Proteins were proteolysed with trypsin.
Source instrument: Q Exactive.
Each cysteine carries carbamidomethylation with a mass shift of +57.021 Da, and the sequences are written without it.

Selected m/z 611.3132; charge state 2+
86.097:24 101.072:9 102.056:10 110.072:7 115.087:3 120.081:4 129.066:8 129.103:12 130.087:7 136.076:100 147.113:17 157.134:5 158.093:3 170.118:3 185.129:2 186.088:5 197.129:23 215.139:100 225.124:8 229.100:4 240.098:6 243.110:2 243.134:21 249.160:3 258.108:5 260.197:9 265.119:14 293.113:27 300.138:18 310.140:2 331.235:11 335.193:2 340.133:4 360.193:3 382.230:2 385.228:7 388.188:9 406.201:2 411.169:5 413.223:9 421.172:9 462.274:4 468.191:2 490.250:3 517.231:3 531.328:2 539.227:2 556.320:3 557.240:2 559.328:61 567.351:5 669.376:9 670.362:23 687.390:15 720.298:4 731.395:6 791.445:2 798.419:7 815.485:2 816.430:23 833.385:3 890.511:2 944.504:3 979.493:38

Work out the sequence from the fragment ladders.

The precursor is at m/z 611.3132, its charge is 2+, and its neutral mass is 1220.612 Da.

The y-ion series, read from the C-terminus, with a start of 19.018 (water plus a proton):
y1 147.113: +128.095 = K
y2 260.197: +113.084 = L/I
y3 331.235: +71.038 = A
y4 462.274: +131.039 = M
y5 559.328: +97.054 = P
y6 687.390: +128.062 = Q
y7 816.430: +129.040 = E
y8 979.493: +163.063 = Y
From: last y ion; to: whole peptide (MH+); difference: 242.13 = perhaps E + L/I, or K + N (order unknown)

b ions read from the N-terminal end; the starting point is a proton (1.007):
b2 243.134: +242.127 = perhaps E + L/I, or K + N (order unknown)
b3 406.201: +163.067 = Y

Putting the steps together: [gap 242.127]YEQPMALK. This is not a full sequence. Leu and Ile weigh the same, so both are written L.

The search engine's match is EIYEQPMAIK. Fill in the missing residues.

- EI: calculated 242.127, observed 242.127
The whole peptide comes to 1220.611 Da, against 1220.612 measured.

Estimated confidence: 0.99
Interpreted peaks:
86.097 → L/I immonium
101.072 → Q immonium
102.056 → a1+
129.103 → y1-H2O+
130.087 → y1-NH3+
136.076 → Y immonium
147.113 → y1+
157.134 → internal-AI-CO
185.129 → internal-AI
215.139 → a2+
225.124 → b2-H2O+
229.100 → internal-PM
240.098 → internal-EQ-H2O
243.134 → b2+
258.108 → internal-EQ
260.197 → y2+
265.119 → internal-YE-CO
293.113 → internal-YE
300.138 → internal-PMA
331.235 → y3+
388.188 → b3-H2O+
406.201 → b3+
413.223 → internal-PMAI
421.172 → internal-YEQ
462.274 → y4+
490.250 → y8++
517.231 → b4-H2O+
559.328 → y5+
670.362 → y6-NH3+
687.390 → y6+
798.419 → y7-H2O+
816.430 → y7+
979.493 → y8+
Apparently also in the isolation window: VKHPSEIVNVGDEIAVK, 3+, precursor 612.01. Ions: y7+ 731.395, b7+ 791.445, b8+ 890.511, y9+ 944.504